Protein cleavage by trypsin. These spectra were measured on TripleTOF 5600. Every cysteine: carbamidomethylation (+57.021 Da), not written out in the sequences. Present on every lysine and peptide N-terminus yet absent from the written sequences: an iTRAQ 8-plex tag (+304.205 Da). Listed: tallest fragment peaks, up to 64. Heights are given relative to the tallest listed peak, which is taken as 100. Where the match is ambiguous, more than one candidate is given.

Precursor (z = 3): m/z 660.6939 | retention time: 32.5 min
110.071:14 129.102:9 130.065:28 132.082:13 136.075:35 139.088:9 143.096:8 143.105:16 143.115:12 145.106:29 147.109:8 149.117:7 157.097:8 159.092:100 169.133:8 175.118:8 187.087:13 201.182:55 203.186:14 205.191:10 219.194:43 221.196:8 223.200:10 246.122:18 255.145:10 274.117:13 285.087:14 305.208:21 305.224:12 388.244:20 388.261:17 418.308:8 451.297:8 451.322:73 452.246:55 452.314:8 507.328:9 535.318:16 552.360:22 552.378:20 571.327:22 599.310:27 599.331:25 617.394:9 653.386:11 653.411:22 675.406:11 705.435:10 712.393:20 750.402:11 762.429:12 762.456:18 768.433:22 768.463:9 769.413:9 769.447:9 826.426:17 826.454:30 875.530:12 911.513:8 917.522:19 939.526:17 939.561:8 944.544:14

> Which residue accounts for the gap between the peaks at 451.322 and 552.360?
Peak-to-peak difference 101.038; matches threonine (T), residue mass 101.048.

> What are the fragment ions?
159.092 (imm W); 305.208 (tag ion); 451.322 (y1); 452.246 (b1); 535.318 (b2-CH4SO); 552.360 (y2); 571.327 (a2); 599.310 (b2); 653.411 (y3); 712.393 (b3); 768.433 (y4); 769.413 (b4); 826.454 (b5); 939.526 (b6)

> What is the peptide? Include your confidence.
1. M[+15.9949]FIGGLSWDTTK | 99%

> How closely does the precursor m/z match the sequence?
The mass error is -2.5 ppm, as the calculated m/z is 660.6955.

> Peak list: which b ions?
b1, b2, b3, b4, b5 and b6.